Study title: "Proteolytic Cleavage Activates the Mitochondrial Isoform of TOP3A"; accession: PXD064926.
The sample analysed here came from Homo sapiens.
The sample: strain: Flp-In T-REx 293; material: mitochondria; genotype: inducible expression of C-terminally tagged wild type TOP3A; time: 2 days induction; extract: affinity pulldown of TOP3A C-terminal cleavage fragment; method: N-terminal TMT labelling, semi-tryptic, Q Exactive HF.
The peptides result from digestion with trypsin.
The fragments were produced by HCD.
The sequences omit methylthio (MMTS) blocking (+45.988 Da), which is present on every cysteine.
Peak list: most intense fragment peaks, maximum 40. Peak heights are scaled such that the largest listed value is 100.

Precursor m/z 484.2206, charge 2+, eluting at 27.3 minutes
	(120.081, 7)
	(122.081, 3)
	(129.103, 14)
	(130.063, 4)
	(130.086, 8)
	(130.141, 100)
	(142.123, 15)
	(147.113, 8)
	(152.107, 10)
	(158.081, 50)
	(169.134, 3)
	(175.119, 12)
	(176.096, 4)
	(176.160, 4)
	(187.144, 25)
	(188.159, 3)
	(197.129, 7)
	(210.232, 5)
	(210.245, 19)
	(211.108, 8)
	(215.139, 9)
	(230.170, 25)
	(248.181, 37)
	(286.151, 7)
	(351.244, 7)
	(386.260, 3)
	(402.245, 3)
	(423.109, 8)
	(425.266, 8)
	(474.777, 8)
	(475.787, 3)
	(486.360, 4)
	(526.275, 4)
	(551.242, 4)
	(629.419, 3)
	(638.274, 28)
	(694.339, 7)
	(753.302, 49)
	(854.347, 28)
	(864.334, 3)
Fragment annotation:
175.119 y1
187.144 a2
197.129 b2-H2O
215.139 b2
286.151 y2-NH3
402.245 y3
551.242 y4
638.274 y5
753.302 y6
854.347 y7
Hits:
#1 LTDSCVQR - 0.99
PTMs: only the fixed ones
Molecular formula: C37H66N12O14S2
Calculated mass: 966.4263 Da
Backbone bonds with an ion: 6 of 7
Protein match: Iron-sulfur cluster assembly 2 homolog, mitochondrial (ISCA2, Q86U28)
Position in protein: 52-59
Measured neutral mass: 966.427 Da